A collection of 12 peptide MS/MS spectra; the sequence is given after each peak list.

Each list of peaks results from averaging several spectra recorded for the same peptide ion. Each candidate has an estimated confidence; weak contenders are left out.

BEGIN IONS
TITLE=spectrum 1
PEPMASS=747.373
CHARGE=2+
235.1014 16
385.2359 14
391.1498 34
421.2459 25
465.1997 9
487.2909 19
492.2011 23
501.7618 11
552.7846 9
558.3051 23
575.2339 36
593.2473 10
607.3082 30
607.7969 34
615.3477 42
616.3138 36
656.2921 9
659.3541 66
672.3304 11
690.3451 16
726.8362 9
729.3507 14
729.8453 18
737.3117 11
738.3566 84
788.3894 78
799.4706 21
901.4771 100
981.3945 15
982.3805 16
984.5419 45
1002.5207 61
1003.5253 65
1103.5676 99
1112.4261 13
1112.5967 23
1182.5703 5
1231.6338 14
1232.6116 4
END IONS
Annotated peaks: {"a2": 235.1014, "b3": 391.1498, "y3": 421.2459, "b4": 492.2011, "y8^2+": 501.7618, "y4": 558.3051, "b5-H2O": 575.2339, "b5": 593.2473, "y10-H2O^2+": 607.3082, "y10-NH3^2+": 607.7969, "y10^2+": 616.3138, "y5": 659.3541, "precursor-H2O^2+": 738.3566, "y6": 788.3894, "y7": 901.4771, "y8": 1002.5207, "y8 isotope": 1003.5253, "y9": 1103.5676, "y10": 1231.6338}
Matches:
#1 DFQTTLETHFVR: 99%
Calculated monoisotopic mass: 1492.7310 Da
Backbone bonds with an ion: 8 of 11
Protein's organism: Zea mays

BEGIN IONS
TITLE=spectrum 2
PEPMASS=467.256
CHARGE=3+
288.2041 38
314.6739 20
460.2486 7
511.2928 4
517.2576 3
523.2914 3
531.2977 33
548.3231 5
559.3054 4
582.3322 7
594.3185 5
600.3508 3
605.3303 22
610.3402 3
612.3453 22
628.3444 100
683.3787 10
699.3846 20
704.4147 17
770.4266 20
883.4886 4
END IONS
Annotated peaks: {"y2": 288.2041, "y6^2+": 314.6739, "y4": 460.2486, "b6": 517.2576, "y5": 531.2977, "y13-H2O^2+": 605.3303, "y6-H2O": 610.3402, "b7-H2O": 612.3453, "y6": 628.3444, "b8-H2O": 683.3787, "y7": 699.3846, "y8": 770.4266, "y9": 883.4886}
Matches:
#1 ATAATTLAAPAGDLR: 99%
Calculated monoisotopic mass: 1398.7467 Da
Backbone bonds with an ion: 7 of 14

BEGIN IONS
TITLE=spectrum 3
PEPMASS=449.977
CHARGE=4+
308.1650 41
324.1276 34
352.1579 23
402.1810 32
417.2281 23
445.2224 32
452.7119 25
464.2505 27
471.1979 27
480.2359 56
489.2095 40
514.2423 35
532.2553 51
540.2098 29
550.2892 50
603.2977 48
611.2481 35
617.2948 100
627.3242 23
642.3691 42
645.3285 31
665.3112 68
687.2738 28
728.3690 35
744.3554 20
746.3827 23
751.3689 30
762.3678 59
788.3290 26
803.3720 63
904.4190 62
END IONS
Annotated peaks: {"b3": 308.1650, "int(HDA)": 324.1276, "a4": 417.2281, "b4": 445.2224, "y7^2+": 452.7119, "int(HDAF)": 471.1979, "y4": 480.2359, "b5-H2O": 514.2423, "b5": 532.2553, "int(TWHD)": 540.2098, "y5": 617.2948, "b6-H2O": 627.3242, "b6": 645.3285, "b7-H2O": 728.3690, "b7": 746.3827, "y6": 803.3720, "y7": 904.4190}
Matches:
#1 AHVHSLTFTWHDAFK: 99%
Calculated monoisotopic mass: 1795.8794 Da
Backbone bonds with an ion: 9 of 14

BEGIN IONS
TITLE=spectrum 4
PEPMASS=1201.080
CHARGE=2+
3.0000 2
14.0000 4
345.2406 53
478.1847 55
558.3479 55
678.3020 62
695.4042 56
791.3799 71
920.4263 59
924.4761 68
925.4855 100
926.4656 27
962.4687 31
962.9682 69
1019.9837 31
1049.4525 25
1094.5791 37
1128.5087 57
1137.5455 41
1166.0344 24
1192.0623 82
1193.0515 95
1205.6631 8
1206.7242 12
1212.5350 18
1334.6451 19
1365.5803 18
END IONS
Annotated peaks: {"y3": 345.2406, "b5": 478.1847, "y5": 558.3479, "b7": 678.3020, "y6": 695.4042, "b8": 791.3799, "b9": 920.4263, "y8": 924.4761, "y17^2+": 962.4687, "y17^2+ isotope": 962.9682, "y18^2+": 1019.9837, "b10": 1049.4525, "y10": 1094.5791, "y20-NH3^2+": 1128.5087, "precursor-H2O^2+": 1192.0623, "y12-H2O": 1334.6451}
Matches:
#1 AGYADSLIEEEEGLNDHNVVVK: 99%
Calculated monoisotopic mass: 2400.1445 Da
Backbone bonds with an ion: 11 of 21

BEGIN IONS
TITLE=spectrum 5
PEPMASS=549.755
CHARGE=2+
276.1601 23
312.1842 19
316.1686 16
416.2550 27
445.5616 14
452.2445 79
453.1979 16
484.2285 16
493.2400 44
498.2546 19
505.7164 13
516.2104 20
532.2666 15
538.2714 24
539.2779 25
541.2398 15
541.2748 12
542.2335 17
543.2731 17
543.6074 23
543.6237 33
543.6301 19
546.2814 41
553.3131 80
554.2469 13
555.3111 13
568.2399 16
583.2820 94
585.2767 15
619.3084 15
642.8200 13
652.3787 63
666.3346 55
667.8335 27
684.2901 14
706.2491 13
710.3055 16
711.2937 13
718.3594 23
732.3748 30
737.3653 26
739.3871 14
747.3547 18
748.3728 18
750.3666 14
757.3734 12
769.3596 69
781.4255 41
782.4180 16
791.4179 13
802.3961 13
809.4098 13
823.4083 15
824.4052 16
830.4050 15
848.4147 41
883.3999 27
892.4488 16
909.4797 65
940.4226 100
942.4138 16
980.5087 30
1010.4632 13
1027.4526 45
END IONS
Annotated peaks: {"y4": 452.2445, "y9-NH3^2+": 505.7164, "b5": 516.2104, "precursor-NH3^2+": 541.2398, "y5": 583.2820, "y6": 769.3596, "y7": 883.3999, "y8": 940.4226, "y9": 1027.4526}
Matches:
#1 ASGNWMYAAK: 99%
Calculated monoisotopic mass: 1097.4964 Da
Backbone bonds with an ion: 6 of 9

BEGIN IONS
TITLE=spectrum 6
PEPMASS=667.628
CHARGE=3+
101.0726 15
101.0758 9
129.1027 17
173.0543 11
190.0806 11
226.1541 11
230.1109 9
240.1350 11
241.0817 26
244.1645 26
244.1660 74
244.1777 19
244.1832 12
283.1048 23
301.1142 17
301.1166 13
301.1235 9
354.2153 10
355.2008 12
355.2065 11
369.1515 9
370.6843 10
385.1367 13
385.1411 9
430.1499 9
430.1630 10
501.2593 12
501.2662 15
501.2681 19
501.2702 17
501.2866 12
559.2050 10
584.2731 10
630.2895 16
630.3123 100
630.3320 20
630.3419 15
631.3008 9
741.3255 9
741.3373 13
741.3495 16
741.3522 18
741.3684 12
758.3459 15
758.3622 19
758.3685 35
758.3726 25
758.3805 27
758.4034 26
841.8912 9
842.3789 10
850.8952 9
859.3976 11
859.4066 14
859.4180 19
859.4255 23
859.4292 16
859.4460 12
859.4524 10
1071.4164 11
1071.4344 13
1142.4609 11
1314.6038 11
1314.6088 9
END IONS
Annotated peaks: {"imm Q": 101.0726, "y1-H2O": 129.1027, "b2": 173.0543, "y2-H2O": 226.1541, "y2": 244.1660, "b3-H2O": 283.1048, "b3": 301.1142, "y3-H2O": 354.2153, "y3-NH3": 355.2008, "y6-H2O^2+": 370.6843, "int(PDGD)": 385.1367, "b4": 430.1630, "y4": 501.2662, "b5": 559.2050, "y5": 630.3123, "y6-NH3": 741.3373, "y6": 758.3685, "y15-H2O^2+": 841.8912, "y7-NH3": 842.3789, "y15^2+": 850.8952, "y7": 859.4180, "b10": 1071.4164, "b11": 1142.4609, "y12": 1314.6038}
Matches:
#1 DGQEEKPDGDATQEEQPK: 99%
Calculated monoisotopic mass: 1999.8607 Da
Backbone bonds with an ion: 11 of 17

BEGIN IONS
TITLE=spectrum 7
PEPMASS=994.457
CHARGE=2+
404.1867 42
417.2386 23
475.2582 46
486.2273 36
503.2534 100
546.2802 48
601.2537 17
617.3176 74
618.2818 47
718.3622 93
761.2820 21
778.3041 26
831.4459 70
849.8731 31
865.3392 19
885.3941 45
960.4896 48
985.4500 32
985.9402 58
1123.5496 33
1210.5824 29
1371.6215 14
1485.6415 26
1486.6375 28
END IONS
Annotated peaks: {"b4": 404.1867, "y3": 417.2386, "a5": 475.2582, "b5-NH3": 486.2273, "b5": 503.2534, "y4": 546.2802, "b6-NH3": 601.2537, "y5": 617.3176, "b6": 618.2818, "y6": 718.3622, "b7-NH3": 761.2820, "b7": 778.3041, "y7": 831.4459, "y14^2+": 849.8731, "b8": 865.3392, "y15^2+": 885.3941, "y8": 960.4896, "precursor-H2O^2+": 985.4500, "precursor-NH3^2+": 985.9402, "y9": 1123.5496, "y10": 1210.5824, "y12": 1485.6415, "y12 isotope": 1486.6375}
Matches:
#1 AFANVDC(cam)SYELTAEELR: 99%
Calculated monoisotopic mass: 1986.8993 Da
Backbone bonds with an ion: 13 of 16

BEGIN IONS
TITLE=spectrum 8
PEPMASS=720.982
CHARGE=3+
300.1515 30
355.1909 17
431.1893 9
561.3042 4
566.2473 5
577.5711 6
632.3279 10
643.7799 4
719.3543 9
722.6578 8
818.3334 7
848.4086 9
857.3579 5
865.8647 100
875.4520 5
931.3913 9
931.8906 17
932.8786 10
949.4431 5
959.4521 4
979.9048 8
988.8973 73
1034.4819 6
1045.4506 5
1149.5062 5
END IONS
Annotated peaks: {"b3": 300.1515, "b4": 431.1893, "y10-H2O^2+": 566.2473, "y6": 632.3279, "y11^2+": 643.7799, "y7": 719.3543, "y8": 848.4086, "b8-H2O": 857.3579, "y15^2+": 865.8647, "y16^2+": 931.3913, "y16^2+ isotope": 931.8906, "y17-H2O^2+": 979.9048, "y17^2+": 988.8973, "y9": 1034.4819, "y18^2+": 1045.4506, "y10": 1149.5062}
Matches:
#1 ALDMPDTMHDWESDVGSVR: 99%
Calculated monoisotopic mass: 2159.9252 Da
Backbone bonds with an ion: 10 of 18

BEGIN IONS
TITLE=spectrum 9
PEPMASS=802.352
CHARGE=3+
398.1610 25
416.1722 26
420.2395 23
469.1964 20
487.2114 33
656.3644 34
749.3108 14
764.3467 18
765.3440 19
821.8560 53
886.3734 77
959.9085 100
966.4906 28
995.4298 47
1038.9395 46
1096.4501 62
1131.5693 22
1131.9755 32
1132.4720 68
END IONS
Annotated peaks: {"b5-H2O": 398.1610, "b5": 416.1722, "y4": 420.2395, "b6-H2O": 469.1964, "b6": 487.2114, "y6": 656.3644, "y13^2+": 764.3467, "y14^2+": 821.8560, "y15^2+": 886.3734, "y16^2+": 959.9085, "y8": 966.4906, "y17^2+": 995.4298, "y18^2+": 1038.9395, "y19^2+": 1096.4501, "y20^2+": 1131.9755, "y20^2+ isotope": 1132.4720}
Matches:
#1 AAADSAFEDTDDTEYFHVSVSK: 99%
Calculated monoisotopic mass: 2404.0343 Da
Backbone bonds with an ion: 11 of 21

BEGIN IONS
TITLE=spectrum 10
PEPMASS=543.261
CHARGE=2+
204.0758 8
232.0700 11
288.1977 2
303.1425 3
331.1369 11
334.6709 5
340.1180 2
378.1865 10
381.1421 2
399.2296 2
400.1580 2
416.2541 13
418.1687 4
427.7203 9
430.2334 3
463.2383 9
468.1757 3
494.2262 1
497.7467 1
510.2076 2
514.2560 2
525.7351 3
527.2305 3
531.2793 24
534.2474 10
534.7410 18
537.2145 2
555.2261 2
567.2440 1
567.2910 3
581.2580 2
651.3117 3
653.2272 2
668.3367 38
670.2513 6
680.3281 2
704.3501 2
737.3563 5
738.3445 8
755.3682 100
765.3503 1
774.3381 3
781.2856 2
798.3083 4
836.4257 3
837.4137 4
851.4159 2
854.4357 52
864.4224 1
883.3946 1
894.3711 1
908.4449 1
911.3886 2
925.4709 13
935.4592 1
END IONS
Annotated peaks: {"a2": 204.0758, "b2": 232.0700, "y2": 288.1977, "a3": 303.1425, "b3": 331.1369, "y5^2+": 334.6709, "int(SHD)": 340.1180, "y6^2+": 378.1865, "int(HDQ)": 381.1421, "y3-NH3": 399.2296, "b4-H2O": 400.1580, "y3": 416.2541, "b4": 418.1687, "y7^2+": 427.7203, "y8^2+": 463.2383, "int(SHDQ)": 468.1757, "int(HDQI)": 494.2262, "y4-NH3": 514.2560, "a5": 527.2305, "y4": 531.2793, "precursor-H2O^2+": 534.2474, "precursor-NH3^2+": 534.7410, "b5-H2O": 537.2145, "b5": 555.2261, "y5-NH3": 651.3117, "y5": 668.3367, "b6": 670.2513, "y6-H2O": 737.3563, "y6-NH3": 738.3445, "y6": 755.3682, "b7-NH3": 781.2856, "b7": 798.3083, "y7-H2O": 836.4257, "y7-NH3": 837.4137, "y7": 854.4357, "a8": 883.3946, "b8-NH3": 894.3711, "y8-NH3": 908.4449, "b8": 911.3886, "y8": 925.4709}
Matches:
#1 C(cam)AVSHDQIR: 99%
Calculated monoisotopic mass: 1084.5084 Da
Backbone bonds with an ion: 8 of 8

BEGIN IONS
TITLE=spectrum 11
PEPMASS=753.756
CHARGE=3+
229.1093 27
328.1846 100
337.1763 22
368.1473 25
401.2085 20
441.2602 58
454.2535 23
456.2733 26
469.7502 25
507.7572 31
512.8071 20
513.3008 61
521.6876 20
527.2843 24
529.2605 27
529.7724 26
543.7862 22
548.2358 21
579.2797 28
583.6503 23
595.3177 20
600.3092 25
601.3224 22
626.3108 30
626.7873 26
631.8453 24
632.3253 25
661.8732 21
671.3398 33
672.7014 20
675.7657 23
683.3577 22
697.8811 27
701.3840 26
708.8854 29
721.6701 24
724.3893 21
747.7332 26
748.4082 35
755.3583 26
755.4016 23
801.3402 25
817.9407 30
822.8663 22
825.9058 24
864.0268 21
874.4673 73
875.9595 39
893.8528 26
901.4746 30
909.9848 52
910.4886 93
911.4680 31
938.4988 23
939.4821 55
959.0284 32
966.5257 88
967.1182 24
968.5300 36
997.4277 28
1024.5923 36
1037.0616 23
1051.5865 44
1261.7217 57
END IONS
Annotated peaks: {"b2": 229.1093, "b3": 328.1846, "b4": 441.2602, "y8^2+": 469.7502, "y5": 626.3108, "b7": 683.3577, "precursor-H2O^3+": 747.7332, "y16^2+": 874.4673, "y17-NH3^2+": 901.4746, "y17^2+": 909.9848, "y17^2+ isotope": 910.4886, "y8": 938.4988, "y18^2+": 966.5257, "y9": 1051.5865, "y11": 1261.7217}
Matches:
#1 DLVLANGALMPLLAQLNEHVK: 90%
Calculated monoisotopic mass: 2258.2457 Da
Backbone bonds with an ion: 9 of 20

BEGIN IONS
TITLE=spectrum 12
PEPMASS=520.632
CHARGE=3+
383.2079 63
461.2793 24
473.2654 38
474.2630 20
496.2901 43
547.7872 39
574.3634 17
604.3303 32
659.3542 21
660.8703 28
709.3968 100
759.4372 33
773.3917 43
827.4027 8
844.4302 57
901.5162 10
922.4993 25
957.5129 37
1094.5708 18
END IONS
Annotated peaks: {"y3": 383.2079, "int(PLLH)": 461.2793, "y12^3+": 473.2654, "y4": 496.2901, "y9^2+": 547.7872, "int(PLLHL)": 574.3634, "y10^2+": 604.3303, "y5": 659.3542, "y11^2+": 660.8703, "y12^2+": 709.3968, "y6": 773.3917, "y7-NH3": 827.4027, "y7": 844.4302, "b9": 901.5162, "y8": 957.5129, "y9": 1094.5708}
Matches:
#1 AAPLLHLANYIAHR: 99%
Calculated monoisotopic mass: 1558.8732 Da
Backbone bonds with an ion: 10 of 13

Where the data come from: Sample origin: Zea mays. Fragmentation technique: CID.